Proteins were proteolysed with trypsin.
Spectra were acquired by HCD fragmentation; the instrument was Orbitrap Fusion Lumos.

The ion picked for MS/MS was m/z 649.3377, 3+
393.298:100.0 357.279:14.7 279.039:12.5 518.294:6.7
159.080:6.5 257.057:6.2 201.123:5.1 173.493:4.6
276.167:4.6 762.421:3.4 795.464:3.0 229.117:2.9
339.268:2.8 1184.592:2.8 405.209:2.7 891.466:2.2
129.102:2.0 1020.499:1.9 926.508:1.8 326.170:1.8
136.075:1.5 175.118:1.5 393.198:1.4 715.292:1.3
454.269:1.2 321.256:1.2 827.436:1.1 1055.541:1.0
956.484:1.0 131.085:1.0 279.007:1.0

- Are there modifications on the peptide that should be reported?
  Negative.

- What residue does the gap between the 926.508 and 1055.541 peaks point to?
  They sit 129.033 apart, and that matches glutamate (E) (residue mass 129.043).

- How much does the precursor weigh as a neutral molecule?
  It comes to 1944.991 Da, via (m/z − 1.00728) × 3.

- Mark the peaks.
  y1 +R at 175.12, y2 +T at 276.17, y3 +E at 405.21, y4 +L at 518.29, y6 +IM at 762.42, y7 +E at 891.47, y8 +E at 1020.50, b2 +DI at 229.12, b7 at 795.46, b8 +M at 926.51, b9 +E at 1055.54, b10 +E at 1184.59, a2 at 201.12

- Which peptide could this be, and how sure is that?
  DILKPEVMEEIMLETR (secure, 99%)

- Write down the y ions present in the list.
  y1, y2, y3, y4, y6, y7 and y8.

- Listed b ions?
  b2, b7, b8, b9 and b10.

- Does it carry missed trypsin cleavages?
  Missed sites: 0.